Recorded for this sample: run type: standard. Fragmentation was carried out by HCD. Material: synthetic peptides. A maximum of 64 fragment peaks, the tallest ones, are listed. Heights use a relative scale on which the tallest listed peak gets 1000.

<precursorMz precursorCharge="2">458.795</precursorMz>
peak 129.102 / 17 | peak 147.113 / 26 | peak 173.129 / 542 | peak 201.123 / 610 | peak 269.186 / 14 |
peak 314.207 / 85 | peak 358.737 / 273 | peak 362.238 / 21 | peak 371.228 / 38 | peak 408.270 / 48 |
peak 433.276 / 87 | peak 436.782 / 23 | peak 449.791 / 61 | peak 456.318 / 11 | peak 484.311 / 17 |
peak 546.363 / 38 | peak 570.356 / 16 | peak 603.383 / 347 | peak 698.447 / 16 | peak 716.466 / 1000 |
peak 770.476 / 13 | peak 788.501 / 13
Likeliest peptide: TVLGIASKK
Posterior probability: 99%
Molecular formula: C41H77N11O12
Share of listed intensity explained: 98%
Measured neutral mass: 915.575 Da
Order not fixed by the main ion series: S7-K8
Ions assigned:
peak 129.102 / 17 y1-H2O | peak 147.113 / 26 y1 | peak 173.129 / 542 a2 | peak 201.123 / 610 b2 | peak 269.186 / 14 unassigned |
peak 314.207 / 85 b3 | peak 358.737 / 273 y7(2+) | peak 362.238 / 21 y3 | peak 371.228 / 38 b4 | peak 408.270 / 48 y8(2+) |
peak 433.276 / 87 y4 | peak 436.782 / 23 unassigned | peak 449.791 / 61 parent-H2O(2+) | peak 456.318 / 11 a5 | peak 484.311 / 17 b5 |
peak 546.363 / 38 y5 | peak 570.356 / 16 unassigned | peak 603.383 / 347 y6 | peak 698.447 / 16 unassigned | peak 716.466 / 1000 y7 |
peak 770.476 / 13 b8 | peak 788.501 / 13 unassigned